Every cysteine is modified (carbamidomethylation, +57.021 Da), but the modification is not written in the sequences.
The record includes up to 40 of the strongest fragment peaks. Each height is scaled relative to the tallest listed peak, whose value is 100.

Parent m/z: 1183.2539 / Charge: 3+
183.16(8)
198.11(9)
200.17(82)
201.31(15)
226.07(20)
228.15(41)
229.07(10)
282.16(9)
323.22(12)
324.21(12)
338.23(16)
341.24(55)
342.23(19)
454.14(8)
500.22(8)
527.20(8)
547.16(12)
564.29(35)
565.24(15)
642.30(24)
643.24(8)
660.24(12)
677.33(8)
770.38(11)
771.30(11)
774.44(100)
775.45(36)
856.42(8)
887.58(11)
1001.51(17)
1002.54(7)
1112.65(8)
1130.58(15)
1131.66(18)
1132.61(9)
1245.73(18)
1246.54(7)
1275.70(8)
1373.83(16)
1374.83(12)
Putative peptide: NLLPQDWDQINVDFFSNKKDENIPLPEYR (90%)
Chemical formula: C161H239N41O50 | Error: -0.6 ppm | Matched intensity: 69% | Measured neutral mass: 3546.740 Da | Residues whose order the peaks leave open: N1-L2, P4-D8, Q9-K18, P26-E27, Y28-R29
Peak assignments: 200.17 a2; 228.15 b2; 323.22 b3-H2O; 338.23 y2; 341.24 b3; 564.29 y4; 565.24 y4+i; 677.33 y5; 774.44 y6; 775.45 y6+i; 856.42 y21(3+); 887.58 y7; 1001.51 y8; 1002.54 y8+i; 1112.65 y9-H2O; 1130.58 y9; 1245.73 y10; 1246.54 y10+i; 1373.83 y11; 1374.83 y11+i

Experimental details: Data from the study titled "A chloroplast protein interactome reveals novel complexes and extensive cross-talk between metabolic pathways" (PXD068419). The biological material was derived from Chlamydomonas reinhardtii. Experimental condition: material: cells; genotype: expressing Venus-3xFLAG-tagged chloroplast protein; treatment: anti-FLAG affinity purification; medium: TP medium, air bubbling, 150 umol photons m-2 s-1 light; extract: FLAG pull-down eluate, in-gel tryptic digest. Protein digestion was performed with trypsin. Analysis was carried out on Orbitrap Fusion Lumos. The fragment scans are low resolution (about ±0.5 m/z).